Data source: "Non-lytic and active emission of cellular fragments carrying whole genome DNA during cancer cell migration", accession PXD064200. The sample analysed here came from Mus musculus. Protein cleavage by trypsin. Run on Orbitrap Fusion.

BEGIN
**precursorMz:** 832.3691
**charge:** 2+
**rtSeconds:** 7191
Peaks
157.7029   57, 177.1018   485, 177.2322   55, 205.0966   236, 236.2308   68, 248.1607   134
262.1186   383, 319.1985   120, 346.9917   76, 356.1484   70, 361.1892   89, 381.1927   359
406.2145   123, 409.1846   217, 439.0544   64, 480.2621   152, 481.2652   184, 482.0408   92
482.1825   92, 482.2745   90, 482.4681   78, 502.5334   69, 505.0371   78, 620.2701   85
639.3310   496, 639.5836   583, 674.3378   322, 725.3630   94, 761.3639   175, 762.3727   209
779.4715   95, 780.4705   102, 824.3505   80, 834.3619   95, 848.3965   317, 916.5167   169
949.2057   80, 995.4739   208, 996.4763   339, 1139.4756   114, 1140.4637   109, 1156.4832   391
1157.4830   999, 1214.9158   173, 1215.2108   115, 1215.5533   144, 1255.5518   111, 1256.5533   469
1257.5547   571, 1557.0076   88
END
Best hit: GFGFVC(+58.01)FSSPEEATK (confidence 99%)
PTMs: carboxymethylation on C6
Elemental formula: C75H106N16O25S
Calculated monoisotopic mass: 1662.7236 Da
Precursor mass error: +0.0 ppm
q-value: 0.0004
Observed mass: 1662.724 Da
Marked peaks: a2 at 177.10; b2 at 205.10; y2 at 248.16; b3 at 262.12; y3 at 319.20; internal PEE at 356.15; y7++ at 381.19; b4 at 409.18; y6 at 674.34; y7 at 761.36; y8 at 848.40; y9 at 995.47; y10-NH3 at 1139.48; y10 at 1156.48; y11 at 1255.55